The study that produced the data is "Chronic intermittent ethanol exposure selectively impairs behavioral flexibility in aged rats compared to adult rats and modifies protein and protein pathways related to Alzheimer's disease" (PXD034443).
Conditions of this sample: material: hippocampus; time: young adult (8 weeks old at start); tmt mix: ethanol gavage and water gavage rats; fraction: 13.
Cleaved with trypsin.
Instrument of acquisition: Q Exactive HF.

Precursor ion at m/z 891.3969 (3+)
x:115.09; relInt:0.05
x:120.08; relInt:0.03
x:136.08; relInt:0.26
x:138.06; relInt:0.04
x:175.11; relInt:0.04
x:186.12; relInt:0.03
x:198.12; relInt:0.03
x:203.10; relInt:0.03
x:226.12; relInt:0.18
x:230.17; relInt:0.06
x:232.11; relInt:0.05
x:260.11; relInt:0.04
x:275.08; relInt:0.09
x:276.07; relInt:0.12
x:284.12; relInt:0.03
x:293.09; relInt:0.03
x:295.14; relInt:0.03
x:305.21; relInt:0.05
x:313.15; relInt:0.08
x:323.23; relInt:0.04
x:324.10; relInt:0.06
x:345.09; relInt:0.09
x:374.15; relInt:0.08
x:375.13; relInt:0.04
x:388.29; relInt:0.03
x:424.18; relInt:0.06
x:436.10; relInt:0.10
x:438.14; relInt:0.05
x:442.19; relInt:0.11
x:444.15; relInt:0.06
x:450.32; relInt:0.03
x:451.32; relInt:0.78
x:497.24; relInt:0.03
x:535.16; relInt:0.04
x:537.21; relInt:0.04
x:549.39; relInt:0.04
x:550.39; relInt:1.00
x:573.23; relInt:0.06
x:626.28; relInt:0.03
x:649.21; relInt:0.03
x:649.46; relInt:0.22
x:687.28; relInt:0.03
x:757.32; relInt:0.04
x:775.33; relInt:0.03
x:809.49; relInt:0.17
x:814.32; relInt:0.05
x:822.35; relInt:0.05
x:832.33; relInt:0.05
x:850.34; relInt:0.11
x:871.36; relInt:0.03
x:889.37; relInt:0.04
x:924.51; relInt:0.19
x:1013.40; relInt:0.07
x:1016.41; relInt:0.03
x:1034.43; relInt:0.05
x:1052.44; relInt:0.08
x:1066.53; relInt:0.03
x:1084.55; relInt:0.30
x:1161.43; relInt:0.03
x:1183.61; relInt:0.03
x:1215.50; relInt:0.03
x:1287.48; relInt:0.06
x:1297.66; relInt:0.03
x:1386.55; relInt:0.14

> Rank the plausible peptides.
- TTPQSEMGGYYC[Carbamidomethyl]NVC[Carbamidomethyl]DC[Carbamidomethyl]VVK[TMTpro]	0.99

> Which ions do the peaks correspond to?
451.32,y1
550.39,y2
649.46,y3
809.49,y4
924.51,y5
1084.55,y6
1183.61,y7
1297.66,y8
203.10,b2
775.33,b7
889.37,b9
1052.44,b10
1215.50,b11
1066.53,y6-H2O
497.24,b5-H2O
626.28,b6-H2O
757.32,b7-H2O
871.36,b9-H2O
1034.43,b10-H2O
175.11,a2
198.12,int(PQ-CO)
226.12,int(PQ)
232.11,int(VC[Carbamidomethyl]-CO)
260.11,int(VC[Carbamidomethyl])
275.08,int(C[Carbamidomethyl]N)
276.07,int(C[Carbamidomethyl]D)
295.14,int(PQS-H2O)
313.15,int(PQS)
324.10,int(YC[Carbamidomethyl])
374.15,int(C[Carbamidomethyl]NV)
375.13,int(VC[Carbamidomethyl]D)
436.10,int(C[Carbamidomethyl]DC[Carbamidomethyl])
438.14,int(YC[Carbamidomethyl]N)
442.19,int(PQSE)
535.16,int(VC[Carbamidomethyl]DC[Carbamidomethyl])
537.21,int(YC[Carbamidomethyl]NV)
573.23,int(PQSEM)
136.08,imm. Y
305.21,tag ion

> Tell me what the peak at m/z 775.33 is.
What appears at m/z 775.33 is b7, namely the first 7 residues (TTPQSEM), charge 1+.

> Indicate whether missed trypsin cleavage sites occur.
No.